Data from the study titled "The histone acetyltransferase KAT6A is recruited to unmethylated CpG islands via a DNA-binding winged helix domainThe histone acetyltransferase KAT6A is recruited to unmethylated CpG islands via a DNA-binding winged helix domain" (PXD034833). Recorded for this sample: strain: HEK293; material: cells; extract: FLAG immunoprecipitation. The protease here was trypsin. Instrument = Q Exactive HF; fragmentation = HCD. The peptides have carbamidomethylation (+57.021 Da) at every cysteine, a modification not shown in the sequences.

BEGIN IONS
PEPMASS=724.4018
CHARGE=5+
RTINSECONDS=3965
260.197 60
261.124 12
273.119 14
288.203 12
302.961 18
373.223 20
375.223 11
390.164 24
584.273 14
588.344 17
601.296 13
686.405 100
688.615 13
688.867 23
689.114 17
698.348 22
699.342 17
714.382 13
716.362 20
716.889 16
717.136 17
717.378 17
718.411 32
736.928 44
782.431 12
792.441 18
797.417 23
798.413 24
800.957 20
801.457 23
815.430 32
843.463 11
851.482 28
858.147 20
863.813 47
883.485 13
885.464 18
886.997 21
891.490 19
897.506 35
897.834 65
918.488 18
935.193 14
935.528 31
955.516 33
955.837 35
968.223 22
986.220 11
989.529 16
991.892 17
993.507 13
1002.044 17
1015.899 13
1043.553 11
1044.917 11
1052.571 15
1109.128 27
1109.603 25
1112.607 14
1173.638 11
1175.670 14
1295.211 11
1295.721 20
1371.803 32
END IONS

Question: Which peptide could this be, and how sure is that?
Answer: TITGNSAAVITPFKLTTEATQTPVSNKKPVFDLK [0.99]

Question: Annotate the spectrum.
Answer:
260.197: y2
375.223: y3
718.411: y6
1175.670: y10
588.344: y10(2+)
1371.803: y12
686.405: y12(2+)
736.928: y13(2+)
800.957: y14(2+)
851.482: y15(2+)
886.997: y16(2+)
1002.044: y18(2+)
1052.571: y19(2+)
1109.128: y20(2+)
782.431: y21(3+)
1295.211: y23(2+)
863.813: y23(3+)
897.506: y24(3+)
935.193: y25(3+)
968.223: y26(3+)
991.892: y27(3+)
716.362: b8
815.430: b9
792.441: y14-NH3(2+)
1043.553: y19-H2O(2+)
698.348: b8-H2O
699.342: b8-NH3
797.417: b9-H2O
273.119: int TGN
373.223: int PFK
798.413: b9-H2O isotope
801.457: y14(2+) isotope
897.834: y24(3+) isotope
935.528: y25(3+) isotope
1295.721: y23(2+) isotope

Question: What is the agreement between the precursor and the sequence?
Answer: The mass error is +0.3 ppm, as the calculated m/z is 724.4016.

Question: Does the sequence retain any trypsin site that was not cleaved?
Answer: The missed-cleavage count is 2, with no cut after K14 and K27.